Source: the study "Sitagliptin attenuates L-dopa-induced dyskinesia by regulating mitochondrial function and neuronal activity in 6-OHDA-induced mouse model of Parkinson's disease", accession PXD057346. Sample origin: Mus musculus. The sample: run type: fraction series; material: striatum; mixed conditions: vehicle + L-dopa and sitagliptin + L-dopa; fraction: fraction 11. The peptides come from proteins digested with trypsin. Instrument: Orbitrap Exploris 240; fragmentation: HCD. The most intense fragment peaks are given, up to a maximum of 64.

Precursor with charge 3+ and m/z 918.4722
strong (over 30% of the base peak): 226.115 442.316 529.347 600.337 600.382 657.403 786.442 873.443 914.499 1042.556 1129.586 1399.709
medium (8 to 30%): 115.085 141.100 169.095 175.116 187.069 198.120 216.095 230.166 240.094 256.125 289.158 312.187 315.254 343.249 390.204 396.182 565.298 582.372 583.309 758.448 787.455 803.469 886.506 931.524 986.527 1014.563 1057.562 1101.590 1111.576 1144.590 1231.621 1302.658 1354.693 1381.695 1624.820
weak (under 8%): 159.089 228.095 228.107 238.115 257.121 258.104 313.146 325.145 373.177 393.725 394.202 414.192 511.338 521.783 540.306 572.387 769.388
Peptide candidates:
1. [TMT6plex]-IVSAGEQQSPQPASSALSWPITGGR [99%]
Precursor mass error: -14.5 ppm
Bond coverage: 20 of 24
Protein match: Lethal(2) giant larvae protein homolog 1 (Llgl1, Q80Y17)
Protein positions: 411-435
Taxon: Mus musculus
Measured neutral mass: 2752.395 Da
Order taken from the database: P10-Q11, S18-W19, P20-I21
Explained peaks:
141.10 internal PA-CO
159.09 imm(W)
169.10 internal PA
175.12 y1
187.07 internal GE
198.12 internal PQ-CO
216.10 internal QS
226.12 internal PQ
230.17 whole tag
238.12 internal PAS-H2O
240.09 internal EQ-H2O
256.13 internal PAS
257.12 internal QQ
258.10 internal EQ
289.16 y3
312.19 internal PIT
313.15 internal QSP
315.25 a1
343.25 b1
373.18 y4-NH3
390.20 y4
394.20 internal PQPA
414.19 internal PASSA
442.32 b2
511.34 b3-H2O
529.35 b3
572.39 a4
582.37 b4-H2O
583.31 y6-NH3
600.34 y6
600.38 b4
657.40 b5
758.45 a6
769.39 y7-NH3
786.44 b6
873.44 y8
886.51 a7
914.50 b7
986.53 y9
1014.56 a8
1042.56 b8
1057.56 y10
1101.59 a9
1111.58 b9-H2O
1129.59 b9
1144.59 y11
1231.62 y12
1302.66 y13
1354.69 b11
1381.70 y14-H2O
1399.71 y14
1624.82 y16